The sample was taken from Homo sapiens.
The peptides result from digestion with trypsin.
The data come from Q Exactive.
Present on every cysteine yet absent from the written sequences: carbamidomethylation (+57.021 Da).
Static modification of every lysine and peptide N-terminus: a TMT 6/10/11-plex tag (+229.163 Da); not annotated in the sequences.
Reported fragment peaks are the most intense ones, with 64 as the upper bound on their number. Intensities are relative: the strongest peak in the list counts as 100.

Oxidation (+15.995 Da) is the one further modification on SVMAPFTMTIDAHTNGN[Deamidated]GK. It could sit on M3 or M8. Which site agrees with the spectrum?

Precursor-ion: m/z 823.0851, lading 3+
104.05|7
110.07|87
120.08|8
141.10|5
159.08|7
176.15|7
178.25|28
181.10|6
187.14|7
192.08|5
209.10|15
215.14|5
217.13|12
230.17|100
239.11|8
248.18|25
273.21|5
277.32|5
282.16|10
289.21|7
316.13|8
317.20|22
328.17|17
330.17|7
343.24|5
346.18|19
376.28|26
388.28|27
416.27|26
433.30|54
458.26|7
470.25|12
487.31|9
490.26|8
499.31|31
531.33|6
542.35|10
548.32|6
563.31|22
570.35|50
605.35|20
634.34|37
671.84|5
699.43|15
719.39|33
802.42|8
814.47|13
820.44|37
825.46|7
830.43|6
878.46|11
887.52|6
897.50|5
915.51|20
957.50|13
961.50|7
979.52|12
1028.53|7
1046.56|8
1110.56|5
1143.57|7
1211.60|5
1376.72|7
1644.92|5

It sits on M3: SVM[Oxidation]APFTMTIDAHTNGN[Deamidated]GK. b3 at 563.31, b4 at 634.34 and b7 at 979.52 can be matched with the modification on M3, but not with it on M8.

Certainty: 0.99
Fragment ions: [(230.17, "whole tag"), (110.07, "H immonium"), (433.30, "y2"), (570.35, "b4-CH4SO"), (820.44, "y6"), (634.34, "b4"), (719.39, "y5"), (499.31, "b3-CH4SO"), (388.28, "a2"), (376.28, "y1"), (416.27, "b2"), (563.31, "b3"), (317.20, "b1"), (605.35, "y4"), (915.51, "b7-CH4SO"), (346.18, "int PFT"), (328.17, "int PFT-H2O"), (209.10, "int AH"), (814.47, "b6-CH4SO"), (957.50, "y7"), (470.25, "y7-H2O^2+"), (979.52, "b7"), (878.46, "b6"), (316.13, "int M[Oxidation]AP"), (802.42, "y6-H2O"), (239.11, "int HT"), (1028.53, "y8"), (330.17, "int TID"), (961.50, "b7-H2O"), (1143.57, "y9"), (289.21, "a1"), (187.14, "int TI-CO"), (548.32, "y3"), (1211.60, "b9"), (215.14, "int TI"), (1110.56, "b8")]